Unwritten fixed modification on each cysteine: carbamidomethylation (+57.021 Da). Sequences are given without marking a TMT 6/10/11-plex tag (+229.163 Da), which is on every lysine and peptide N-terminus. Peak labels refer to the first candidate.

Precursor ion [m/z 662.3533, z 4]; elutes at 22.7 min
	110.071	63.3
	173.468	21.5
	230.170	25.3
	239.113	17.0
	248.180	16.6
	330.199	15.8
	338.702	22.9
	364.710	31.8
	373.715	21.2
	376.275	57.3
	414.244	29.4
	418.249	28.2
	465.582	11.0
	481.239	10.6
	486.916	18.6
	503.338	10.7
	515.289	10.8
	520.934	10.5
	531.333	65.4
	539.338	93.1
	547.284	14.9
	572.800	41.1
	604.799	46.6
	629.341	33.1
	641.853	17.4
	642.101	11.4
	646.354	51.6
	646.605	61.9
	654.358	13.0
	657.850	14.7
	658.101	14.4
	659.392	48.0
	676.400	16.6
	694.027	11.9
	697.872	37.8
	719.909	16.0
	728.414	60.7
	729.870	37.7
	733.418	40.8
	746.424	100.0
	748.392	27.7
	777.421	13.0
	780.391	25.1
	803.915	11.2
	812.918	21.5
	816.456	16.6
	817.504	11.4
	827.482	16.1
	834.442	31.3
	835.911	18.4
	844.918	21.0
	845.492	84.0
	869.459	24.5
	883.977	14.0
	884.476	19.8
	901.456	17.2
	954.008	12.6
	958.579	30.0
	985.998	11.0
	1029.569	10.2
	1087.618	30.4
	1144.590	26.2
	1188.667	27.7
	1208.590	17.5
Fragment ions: 376.275 y1 +K; 539.338 y2 +Y; 676.400 y3 +H; 338.702 y3^2; 733.418 y4 +G; 547.284 y7^2 +NVM(+15.99); 1208.590 y8 +N(+0.98); 604.799 y8^2; 729.870 y10^2 +HI; 486.916 y10^3; 780.391 y11^2 +T; 844.918 y12^2 +E; 901.456 y13^2 +I; 418.249 b2 +ST; 531.333 b3 +L; 659.392 b4 +Q; 746.424 b5 +S; 845.492 b6 +V; 958.579 b7 +I; 1087.618 b8 +E; 1188.667 b9 +T; 719.909 b11^2 +HI; 777.421 b12^2 +N(+0.98); 834.442 b13^2 +N; 883.977 b14^2 +V; 985.998 b16^2 +M(+15.99)G; 816.456 y5-64; 1029.569 y7-64; 515.289 y7-64^2; 1144.590 y8-64; 572.800 y8-64^2; 697.872 y10-64^2; 748.392 y11-64^2; 812.918 y12-64^2; 835.911 y12-18^2; 869.459 y13-64^2; 728.414 b5-18; 827.482 b6-18; 654.358 b10-18^2; 503.338 a3; 646.354 precursor-64^4; 657.850 precursor-18^4; 658.101 precursor-17^4; 239.113 int(TH); 481.239 int(IETH); 110.071 imm(H); 230.170 whole tag; 646.605 precursor-64^4+i; 884.476 b14^2+i
Proposed peptides:
  STLQSVIETHIN(+0.98)NVM(+15.99)GHYK (near certain, 98%)
Modified residues: deamidation on N12 and oxidation on M15
Molecular formula: C110[13C]8H190N28[15N]2O36S
Precursor error: -1.8 ppm
Intensity explained: 85%
Protein: Beta-xylanase (CTHT_0050050, G0SBF1)
Residues: 121-139
Neutral mass: 2645.384 Da
Order not shown by the fragments: S1-T2, H10-I11

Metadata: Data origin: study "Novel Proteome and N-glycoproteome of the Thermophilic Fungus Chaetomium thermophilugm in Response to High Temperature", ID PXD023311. The specimen is from Thermochaetoides thermophila. The sample: strain: CGMCC 3.17990; material: mycelium; medium: CCM medium; time: 3 days growth; temperature: 30, 50 and 55 °C mixed in one TMT set; fraction: 6. enzyme=trypsin. Note that the data were acquired on Q Exactive Plus with HCD fragmentation.